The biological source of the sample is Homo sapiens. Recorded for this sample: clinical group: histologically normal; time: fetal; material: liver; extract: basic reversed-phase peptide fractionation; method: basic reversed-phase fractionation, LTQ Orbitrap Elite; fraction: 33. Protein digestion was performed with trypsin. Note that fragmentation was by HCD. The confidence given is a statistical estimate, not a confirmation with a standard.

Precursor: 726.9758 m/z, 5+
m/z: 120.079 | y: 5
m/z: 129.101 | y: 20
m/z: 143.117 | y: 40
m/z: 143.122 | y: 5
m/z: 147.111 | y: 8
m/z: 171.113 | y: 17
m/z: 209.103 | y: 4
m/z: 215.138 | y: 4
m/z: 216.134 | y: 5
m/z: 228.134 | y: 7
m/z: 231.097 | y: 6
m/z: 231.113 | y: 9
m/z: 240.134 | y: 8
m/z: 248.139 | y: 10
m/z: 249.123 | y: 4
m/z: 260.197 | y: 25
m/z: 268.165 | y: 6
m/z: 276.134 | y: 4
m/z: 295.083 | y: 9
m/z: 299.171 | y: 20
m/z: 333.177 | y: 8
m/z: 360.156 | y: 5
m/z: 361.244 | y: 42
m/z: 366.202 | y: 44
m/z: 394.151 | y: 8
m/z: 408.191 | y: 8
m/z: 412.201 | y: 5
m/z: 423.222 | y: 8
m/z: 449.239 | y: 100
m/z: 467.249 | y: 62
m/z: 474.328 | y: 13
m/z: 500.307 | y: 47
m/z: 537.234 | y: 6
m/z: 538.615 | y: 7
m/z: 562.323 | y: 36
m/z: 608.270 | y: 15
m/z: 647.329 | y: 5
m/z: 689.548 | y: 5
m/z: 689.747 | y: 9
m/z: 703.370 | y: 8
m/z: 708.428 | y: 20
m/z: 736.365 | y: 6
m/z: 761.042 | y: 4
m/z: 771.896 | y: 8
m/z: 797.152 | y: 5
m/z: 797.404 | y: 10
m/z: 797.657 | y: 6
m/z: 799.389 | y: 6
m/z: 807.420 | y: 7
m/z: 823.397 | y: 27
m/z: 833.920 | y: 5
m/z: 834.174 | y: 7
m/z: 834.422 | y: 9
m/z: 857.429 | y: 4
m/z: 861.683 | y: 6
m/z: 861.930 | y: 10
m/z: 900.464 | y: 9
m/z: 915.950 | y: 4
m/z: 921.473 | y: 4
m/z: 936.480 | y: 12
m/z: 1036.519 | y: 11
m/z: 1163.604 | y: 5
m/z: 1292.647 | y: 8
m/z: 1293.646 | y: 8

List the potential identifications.
AVQFTEEKLGQAEKTELDAHLENLLSKAEC[Carbamidomethyl]TK, 0.99

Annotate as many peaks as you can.
a2: 143.117
y7: 823.397
y1-18: 129.101
b3: 299.171
b2: 171.113
y5: 608.270
y8: 936.480
y18^2: 1036.519
y11 iso1: 1293.646
y3: 408.191
y12^2: 703.370
y13^2: 771.896
y1: 147.111
y11: 1292.647
y14^3: 538.615
y14^2: 807.420
y6: 736.365
y4: 537.234
y10: 1163.604
y7^2: 412.201
immonium F: 120.079
y16^2: 921.473

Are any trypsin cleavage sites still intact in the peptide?
Cleavage was missed after K8, K14 and K27, for a total of 3.

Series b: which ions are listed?
b2 and b3.

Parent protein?
Endophilin-B1 (SH3GLB1, Q9Y371), residues 22 to 53.

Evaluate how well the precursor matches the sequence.
With a calculated m/z of 726.9722, the error comes to +4.9 ppm.